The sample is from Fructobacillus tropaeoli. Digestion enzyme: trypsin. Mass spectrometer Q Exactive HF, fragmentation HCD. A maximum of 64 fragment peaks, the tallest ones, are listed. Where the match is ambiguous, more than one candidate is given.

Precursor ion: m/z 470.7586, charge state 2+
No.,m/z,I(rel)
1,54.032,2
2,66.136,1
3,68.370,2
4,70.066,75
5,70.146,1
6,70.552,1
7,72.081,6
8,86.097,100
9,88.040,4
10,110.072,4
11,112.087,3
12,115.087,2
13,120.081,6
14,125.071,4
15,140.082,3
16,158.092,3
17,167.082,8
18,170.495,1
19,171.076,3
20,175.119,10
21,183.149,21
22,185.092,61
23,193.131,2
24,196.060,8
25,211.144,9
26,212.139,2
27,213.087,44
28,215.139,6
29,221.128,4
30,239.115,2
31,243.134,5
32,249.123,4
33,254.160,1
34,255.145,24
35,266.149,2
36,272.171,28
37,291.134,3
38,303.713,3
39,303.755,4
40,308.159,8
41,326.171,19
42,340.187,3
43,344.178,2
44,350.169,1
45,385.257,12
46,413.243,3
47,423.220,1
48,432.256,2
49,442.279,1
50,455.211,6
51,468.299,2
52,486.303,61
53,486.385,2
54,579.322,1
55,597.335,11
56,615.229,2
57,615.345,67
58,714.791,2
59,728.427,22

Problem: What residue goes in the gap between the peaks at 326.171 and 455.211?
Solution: They sit 129.040 apart, and that matches glutamate (E) (residue mass 129.043).

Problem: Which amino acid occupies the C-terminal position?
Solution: R, that is, arginine.

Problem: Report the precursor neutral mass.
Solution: In daltons, 939.503, from (m/z − 1.00728) × 2.

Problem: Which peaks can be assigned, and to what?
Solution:
  175.119 y1 +R
  272.171 y2 +P
  385.257 y3 +I
  486.303 y4 +T
  615.345 y5 +E
  728.427 y6 +L
  413.243 y7++ +P
  213.087 b2 +DP
  326.171 b3 +L
  455.211 b4 +E
  158.092 y1-NH3
  254.160 y2-H2O
  255.145 y2-NH3
  597.335 y5-H2O
  308.159 b3-H2O
  88.040 a1
  185.092 a2
  183.149 internal PL-CO
  211.144 internal PL
  215.139 internal TI
  243.134 internal LE
  340.187 internal PLE
  344.178 internal LET
  70.066 immonium P
  86.097 immonium L/I
  112.087 immonium R-NH3

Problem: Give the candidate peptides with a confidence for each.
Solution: DPLETIPR
Probability: 99%
Close rivals: none